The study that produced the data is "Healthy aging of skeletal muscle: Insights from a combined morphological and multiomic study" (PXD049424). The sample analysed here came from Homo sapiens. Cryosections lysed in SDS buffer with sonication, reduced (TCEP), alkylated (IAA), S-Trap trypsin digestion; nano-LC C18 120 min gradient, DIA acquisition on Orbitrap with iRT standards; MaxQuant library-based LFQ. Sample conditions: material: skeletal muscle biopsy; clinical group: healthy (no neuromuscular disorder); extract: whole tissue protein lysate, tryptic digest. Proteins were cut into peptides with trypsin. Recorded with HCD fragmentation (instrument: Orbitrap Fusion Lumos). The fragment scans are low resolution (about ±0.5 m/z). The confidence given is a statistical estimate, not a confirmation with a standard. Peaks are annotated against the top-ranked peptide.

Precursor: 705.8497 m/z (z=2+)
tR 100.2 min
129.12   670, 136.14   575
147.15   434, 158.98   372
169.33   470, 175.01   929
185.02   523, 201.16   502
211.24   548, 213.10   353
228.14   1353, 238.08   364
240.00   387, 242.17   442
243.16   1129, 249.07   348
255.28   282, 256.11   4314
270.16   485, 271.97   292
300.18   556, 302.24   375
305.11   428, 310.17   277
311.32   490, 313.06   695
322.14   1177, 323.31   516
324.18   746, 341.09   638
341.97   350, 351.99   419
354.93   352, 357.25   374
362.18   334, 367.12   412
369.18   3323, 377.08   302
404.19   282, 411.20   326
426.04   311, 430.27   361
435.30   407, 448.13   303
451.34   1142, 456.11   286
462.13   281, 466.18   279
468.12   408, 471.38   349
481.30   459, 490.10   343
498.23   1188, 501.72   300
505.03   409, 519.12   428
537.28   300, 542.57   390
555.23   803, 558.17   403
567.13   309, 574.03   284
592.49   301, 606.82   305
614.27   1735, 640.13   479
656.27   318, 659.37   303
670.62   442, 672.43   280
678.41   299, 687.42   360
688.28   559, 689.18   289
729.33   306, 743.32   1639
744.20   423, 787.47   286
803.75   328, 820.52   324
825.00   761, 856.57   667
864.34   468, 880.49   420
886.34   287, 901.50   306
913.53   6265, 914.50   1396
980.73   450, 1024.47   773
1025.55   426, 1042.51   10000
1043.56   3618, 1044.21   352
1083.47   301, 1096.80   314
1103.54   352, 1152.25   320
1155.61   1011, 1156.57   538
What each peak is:
- Y immonium, 136.14
- y1, 175.01
- a2, 228.14
- b2-H2O, 238.08
- b2, 256.11
- y2-NH3, 305.11
- y2, 322.14
- b3, 369.18
- y3, 451.34
- b4-NH3, 481.30
- b4, 498.23
- b5-H2O, 537.28
- b5, 555.23
- y4, 614.27
- y5, 743.32
- y5 iso1, 744.20
- y7, 913.53
- y7 iso1, 914.50
- y8-H2O, 1024.47
- y8-H2O iso1, 1025.55
- y8, 1042.51
- y8 iso1, 1043.56
- y9, 1155.61
- y9 iso1, 1156.57
Sequence: [Formyl]-NLIEGLEYEFR (prob. 80%); or anything else (prob. 20%)
Measured neutral mass: 1409.685 Da